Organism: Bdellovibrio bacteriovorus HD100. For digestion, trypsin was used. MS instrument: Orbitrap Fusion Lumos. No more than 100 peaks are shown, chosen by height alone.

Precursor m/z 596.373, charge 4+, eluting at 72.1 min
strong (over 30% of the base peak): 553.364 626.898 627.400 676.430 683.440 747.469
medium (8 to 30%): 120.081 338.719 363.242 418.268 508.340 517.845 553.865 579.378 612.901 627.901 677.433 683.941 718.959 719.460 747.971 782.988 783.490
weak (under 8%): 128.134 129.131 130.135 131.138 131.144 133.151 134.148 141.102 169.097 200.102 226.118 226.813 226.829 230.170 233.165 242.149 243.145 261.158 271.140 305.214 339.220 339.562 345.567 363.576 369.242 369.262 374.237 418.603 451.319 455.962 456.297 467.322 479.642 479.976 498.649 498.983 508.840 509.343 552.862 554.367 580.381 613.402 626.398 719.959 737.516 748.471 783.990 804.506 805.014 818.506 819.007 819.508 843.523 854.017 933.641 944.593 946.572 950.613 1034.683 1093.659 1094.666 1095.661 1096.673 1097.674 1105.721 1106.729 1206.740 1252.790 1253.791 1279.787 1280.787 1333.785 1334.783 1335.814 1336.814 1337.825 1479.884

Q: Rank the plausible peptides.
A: (tmtpro)-K(tmtpro)PVTAFIAGAAAPAGK(tmtpro) (prob. 99%)

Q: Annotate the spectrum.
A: F immonium at 120.08, reporter at 128.13, reporter at 129.13, reporter at 130.14, reporter at 131.14, reporter at 131.14, reporter at 133.15, reporter at 134.15, int AP-CO at 141.10, int AP at 169.10, int AGA at 200.10, int PAG at 226.12, int FI-CO at 233.17, int IAG at 242.15, int FI at 261.16, int AGAA at 271.14, whole tag at 305.21, y4(2+) at 338.72, y4(2+) M+1 at 339.22, b1(2+) at 369.26, y5(2+) at 374.24, y1 at 451.32, b3(2+) at 467.32, y2 at 508.34, y2 M+1 at 509.34, b4(2+) at 517.85, b5(2+) at 553.36, b5(2+) M+1 at 553.87, b5(2+) M+2 at 554.37, y3 at 579.38, y3 M+1 at 580.38, b6(2+) at 626.90, b6(2+) M+1 at 627.40, b6(2+) M+2 at 627.90, y4 at 676.43, y4 M+1 at 677.43, b7(2+) at 683.44, b7(2+) M+1 at 683.94, b8(2+) at 718.96, b8(2+) M+1 at 719.46, b8(2+) M+2 at 719.96, b1 at 737.52, y5 at 747.47, y5 M+1 at 748.47, b10(2+) at 782.99, b10(2+) M+1 at 783.49, b10(2+) M+2 at 783.99, y6 at 818.51, y6 M+1 at 819.51, b12(2+) at 854.02, b3 at 933.64, b4 at 1034.68, b5 at 1105.72, b5 M+1 at 1106.73, b6 at 1252.79, b6 M+1 at 1253.79

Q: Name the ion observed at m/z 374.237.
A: The m/z 374.237 peak is y5(2+), meaning the last 5 residues (APAGK), charge 2+.

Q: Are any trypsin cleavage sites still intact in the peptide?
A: Zero.

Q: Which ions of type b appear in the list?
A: b1, b3, b4, b5, b6, b7, b8, b10 and b12.

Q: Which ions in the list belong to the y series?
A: y1, y2, y3, y4, y5 and y6.